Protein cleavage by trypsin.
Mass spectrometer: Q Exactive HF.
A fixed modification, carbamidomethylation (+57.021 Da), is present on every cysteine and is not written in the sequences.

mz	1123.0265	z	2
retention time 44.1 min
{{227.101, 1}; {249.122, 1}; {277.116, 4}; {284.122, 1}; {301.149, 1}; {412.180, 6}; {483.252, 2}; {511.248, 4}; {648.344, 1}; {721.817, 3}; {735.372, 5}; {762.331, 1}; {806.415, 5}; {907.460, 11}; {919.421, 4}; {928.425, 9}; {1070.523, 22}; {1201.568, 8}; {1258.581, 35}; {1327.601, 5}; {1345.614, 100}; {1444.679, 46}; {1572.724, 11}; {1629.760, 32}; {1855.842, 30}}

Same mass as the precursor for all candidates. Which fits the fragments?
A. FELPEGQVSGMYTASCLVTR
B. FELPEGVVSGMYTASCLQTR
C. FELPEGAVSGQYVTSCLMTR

A.

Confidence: high, 99%
Peak identities:
internal PE: 227.101
a2: 249.122
b2: 277.116
internal PEG: 284.122
internal PEGQ: 412.180
internal PEGQV: 511.248
y5: 648.344
y6: 735.372
y7: 806.415
y8: 907.460
y17-H2O^2+: 919.421
y17^2+: 928.425
y9: 1070.523
y10: 1201.568
y11: 1258.581
y12-H2O: 1327.601
y12: 1345.614
y13: 1444.679
y14: 1572.724
y15: 1629.760
y17: 1855.842